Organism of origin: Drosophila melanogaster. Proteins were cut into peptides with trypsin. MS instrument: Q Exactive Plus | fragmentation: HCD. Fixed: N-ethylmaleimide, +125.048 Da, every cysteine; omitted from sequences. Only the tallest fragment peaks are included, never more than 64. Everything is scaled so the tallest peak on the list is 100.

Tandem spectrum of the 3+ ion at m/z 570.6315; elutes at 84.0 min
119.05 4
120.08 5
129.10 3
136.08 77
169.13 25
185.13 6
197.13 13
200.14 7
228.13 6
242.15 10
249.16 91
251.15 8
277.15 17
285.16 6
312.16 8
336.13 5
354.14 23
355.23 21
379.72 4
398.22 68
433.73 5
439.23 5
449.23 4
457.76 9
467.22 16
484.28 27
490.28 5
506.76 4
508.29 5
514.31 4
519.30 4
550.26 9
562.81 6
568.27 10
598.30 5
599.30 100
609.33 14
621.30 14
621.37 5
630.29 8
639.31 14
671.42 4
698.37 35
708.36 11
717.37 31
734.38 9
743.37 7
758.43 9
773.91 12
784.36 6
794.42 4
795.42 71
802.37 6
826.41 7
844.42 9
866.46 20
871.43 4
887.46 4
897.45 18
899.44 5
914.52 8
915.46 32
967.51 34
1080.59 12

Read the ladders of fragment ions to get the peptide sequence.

Precursor record: m/z 570.6315 | charge 3+ | neutral mass 1708.873 Da.

y series, C-terminal end first, starting from the mass of water plus a proton (19.018):
y1 185.13: +166.11 = R(+10.01)
y2 242.15: +57.02 = G
y3 355.23: +113.08 = L/I
y4 484.28: +129.05 = E
y5 599.30: +115.02 = D
y6 698.37: +99.07 = V
y7 795.42: +97.05 = P
y8 866.46: +71.04 = A
y9 967.51: +101.05 = T
y10 1080.59: +113.08 = L/I
Last y -> MH+ (whole peptide): 629.29 = an unresolved gap

The b series goes from the N-terminus, and its starting value is a proton (1.007):
b2 277.15: +276.14 = a gap consistent with L/I + Y
b 630.29: +353.14 = an unresolved gap
b 743.37: +113.08 = L/I
b 844.42: +101.05 = T
b 915.46: +71.04 = A

Reading, N- to C-terminus: (276.14 Da)(353.14 Da)LTAPVDELGR(+10) (unresolved stretches are given as masses). Each L may be isoleucine.

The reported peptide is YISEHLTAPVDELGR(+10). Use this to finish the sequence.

YI accounts for the 276.14 gap (calc. 276.147).
SEH accounts for the 353.14 gap (calc. 353.134).
Calculated mass 1708.866 Da; observed 1708.873 Da.

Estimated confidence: secure, 99%
Fragment assignments:
* 136.08 = immonium Y
* 169.13 = int PV-CO
* 185.13 = y1
* 197.13 = int PV
* 242.15 = y2
* 249.16 = a2
* 251.15 = int HL
* 277.15 = b2
* 312.16 = int PVD
* 336.13 = int SEH-H2O
* 354.14 = int SEH
* 355.23 = y3
* 398.22 = y7++
* 433.73 = y8++
* 449.23 = b8-H2O++
* 467.22 = int ISEH
* 484.28 = y4
* 506.76 = b9++
* 599.30 = y5
* 609.33 = y11++
* 630.29 = b5
* 698.37 = y6
* 708.36 = y13-H2O++
* 717.37 = y13++
* 743.37 = b6
* 773.91 = y14++
* 795.42 = y7
* 826.41 = b7-H2O
* 844.42 = b7
* 866.46 = y8
* 887.46 = a8
* 897.45 = b8-H2O
* 915.46 = b8
* 967.51 = y9
* 1080.59 = y10